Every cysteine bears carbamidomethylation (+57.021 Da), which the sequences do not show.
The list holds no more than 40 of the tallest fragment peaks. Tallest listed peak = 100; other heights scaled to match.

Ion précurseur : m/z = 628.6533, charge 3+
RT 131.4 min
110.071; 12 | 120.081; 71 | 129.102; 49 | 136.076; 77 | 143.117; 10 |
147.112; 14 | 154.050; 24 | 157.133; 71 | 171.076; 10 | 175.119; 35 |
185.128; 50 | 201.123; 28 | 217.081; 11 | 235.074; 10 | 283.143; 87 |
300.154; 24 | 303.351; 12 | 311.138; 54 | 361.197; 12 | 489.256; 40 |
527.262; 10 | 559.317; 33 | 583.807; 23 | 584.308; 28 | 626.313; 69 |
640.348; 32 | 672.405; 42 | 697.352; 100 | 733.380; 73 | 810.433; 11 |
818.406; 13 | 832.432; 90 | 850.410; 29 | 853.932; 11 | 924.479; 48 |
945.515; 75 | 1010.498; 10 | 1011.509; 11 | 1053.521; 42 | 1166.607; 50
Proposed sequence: LASM(+15.99)GEILENIAHQWR, 0.99
Formula: C82H130N24O25S; Mass error: +1.1 ppm; Backbone bonds with an ion: 12 of 15
Fragment ions: 110.071 (immonium H), 157.133 (a2), 175.119 (y1), 185.128 (b2), 235.074 (int(SM(+15.99))), 300.154 (int(GEI)), 361.197 (y2), 489.256 (y3), 527.262 (y8^2+), 583.807 (y9^2+), 584.308 (y9^2+ isotope), 626.313 (y4), 640.348 (y10^2+), 697.352 (y5), 733.380 (y12^2+), 810.433 (y6), 850.410 (y14^2+), 924.479 (y7), 1053.521 (y8), 1166.607 (y9)

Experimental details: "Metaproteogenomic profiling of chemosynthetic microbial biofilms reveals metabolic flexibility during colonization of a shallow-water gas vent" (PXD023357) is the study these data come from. Experimental condition: organism: microbial mat metagenome (Epsilon- and Gammaproteobacteria); material: filamentous microbial biofilm; setting: shallow-water marine gas vent, about 3 m depth; extract: total protein, Laemmli buffer and urea, in-gel trypsin digest; method: label-free nanoLC-MS/MS, C18, Q Exactive HF, data-dependent acquisition. Proteins were proteolysed with trypsin.